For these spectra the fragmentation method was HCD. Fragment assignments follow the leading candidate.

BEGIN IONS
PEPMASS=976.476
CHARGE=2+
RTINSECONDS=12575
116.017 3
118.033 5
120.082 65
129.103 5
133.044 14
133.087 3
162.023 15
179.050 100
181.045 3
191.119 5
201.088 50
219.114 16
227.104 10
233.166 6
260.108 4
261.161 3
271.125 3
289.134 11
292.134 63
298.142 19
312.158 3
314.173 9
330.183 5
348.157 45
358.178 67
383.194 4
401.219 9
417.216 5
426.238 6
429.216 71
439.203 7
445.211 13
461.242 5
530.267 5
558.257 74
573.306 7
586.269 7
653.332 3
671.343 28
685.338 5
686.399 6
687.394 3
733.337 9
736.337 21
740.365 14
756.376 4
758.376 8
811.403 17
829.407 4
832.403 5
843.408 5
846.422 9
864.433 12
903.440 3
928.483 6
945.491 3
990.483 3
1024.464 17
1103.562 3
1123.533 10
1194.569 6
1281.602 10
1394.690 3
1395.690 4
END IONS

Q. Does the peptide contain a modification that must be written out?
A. Yes: cyclisation to pyroglutamate on the N-terminus, carbamidomethylation on C10 and carbamidomethylation on C17.

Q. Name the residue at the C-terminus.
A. Cysteine, symbol C.

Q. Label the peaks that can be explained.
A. y1 = 179.050, y2 = 292.134, y3 = 439.203, y6 = 736.337, y7 = 864.433, y8 = 1024.464, y9 = 1123.533, y10 = 1194.569, y11 = 1281.602, y12 = 1394.690, b3 = 358.178, b4 = 429.216, b5 = 558.257, b6 = 671.343, b7 = 758.376, b8 = 829.407, b9 = 928.483, y7-18 = 846.422, b6-18 = 653.332, b7-18 = 740.365, b8-18 = 811.403, a3 = 330.183, a4 = 401.219, a5 = 530.267, internal FA-28 = 191.119, internal AE = 201.088, internal FA = 219.114, internal PE = 227.104, internal FL-28 = 233.166, internal VC(+57.02) = 260.108, internal FL = 261.161, internal C(+57.02)K = 289.134, internal PEA = 298.142, internal AEL = 314.173, internal FAE = 348.157, internal KPEA = 426.238, internal PEAF = 445.211, internal FAEL = 461.242, immonium F = 120.082, immonium C(cam) = 133.044, y12+i = 1395.690

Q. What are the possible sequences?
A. (-17.03)-QVFAELSAVC(+57.02)KPEAFLC(+57.02) [near certain, 99%]

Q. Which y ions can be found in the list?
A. y1, y2, y3, y6, y7, y8, y9, y10, y11 and y12.